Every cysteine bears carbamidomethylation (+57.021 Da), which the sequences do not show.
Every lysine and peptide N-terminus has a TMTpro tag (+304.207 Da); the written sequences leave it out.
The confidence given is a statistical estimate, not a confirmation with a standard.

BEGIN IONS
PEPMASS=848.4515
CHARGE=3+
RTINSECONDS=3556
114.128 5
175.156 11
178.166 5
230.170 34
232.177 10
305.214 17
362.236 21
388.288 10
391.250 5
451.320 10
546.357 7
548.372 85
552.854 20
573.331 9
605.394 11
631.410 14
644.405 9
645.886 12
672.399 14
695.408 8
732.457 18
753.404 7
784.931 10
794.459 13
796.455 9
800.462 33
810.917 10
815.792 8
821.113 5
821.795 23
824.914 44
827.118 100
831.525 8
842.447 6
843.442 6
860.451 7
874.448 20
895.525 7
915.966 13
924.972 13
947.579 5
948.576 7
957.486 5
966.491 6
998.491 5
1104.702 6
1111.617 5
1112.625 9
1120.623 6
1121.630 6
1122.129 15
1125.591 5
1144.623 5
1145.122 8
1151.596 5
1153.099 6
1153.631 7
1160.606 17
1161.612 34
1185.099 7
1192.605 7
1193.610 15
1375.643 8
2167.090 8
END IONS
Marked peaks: 451.320: y1 +K, 548.372: y2 +P, 695.408: y3 +M[Oxidation], 796.455: y4 +T, 895.525: y5 +V, 362.236: b1 +G, 573.331: b3 +PN, 672.399: b4 +V, 1104.702: b5 +K, 552.854: b5 2+, 645.886: b7 2+ +GE, 824.914: b9 2+ +Y[Phospho]D, 874.448: b10 2+ +V, 924.972: b11 2+ +T, 998.491: b12 2+ +M[Oxidation], 631.410: y3-CH4SO, 732.457: y4-CH4SO, 831.525: y5-CH4SO, 1375.643: y9-CH4SO, 915.966: b11-H2O 2+, 644.405: a4, 815.792: prec-H3PO4 3+, 827.118: prec-CH4SO 3+, 842.447: prec-H2O 3+, 305.214: tag ion
Candidates:
#1 GPNVKGEY[Phospho]DVTM[Oxidation]PK, 0.99
Mods: phosphorylation on Y8 and oxidation on M12
Formula: C91[13C]21H183N20[15N]6O35PS
Calculated monoisotopic mass: 2542.3324 Da
Precursor mass error: +0.1 ppm
Share of listed intensity explained: 55%
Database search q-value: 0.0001
Protein's organism: Homo sapiens

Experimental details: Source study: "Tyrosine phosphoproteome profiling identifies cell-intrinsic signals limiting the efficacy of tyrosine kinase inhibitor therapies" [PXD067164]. Biological source: Homo sapiens. Experimental condition: material: cultured cancer cells; medium: RPMI-1640 with 10% FBS; extract: phosphotyrosine peptide immunoprecipitation then Fe-NTA enrichment. Enzyme used for proteolysis: trypsin. Fragmentation was carried out by HCD, with Orbitrap Exploris 480 as the instrument.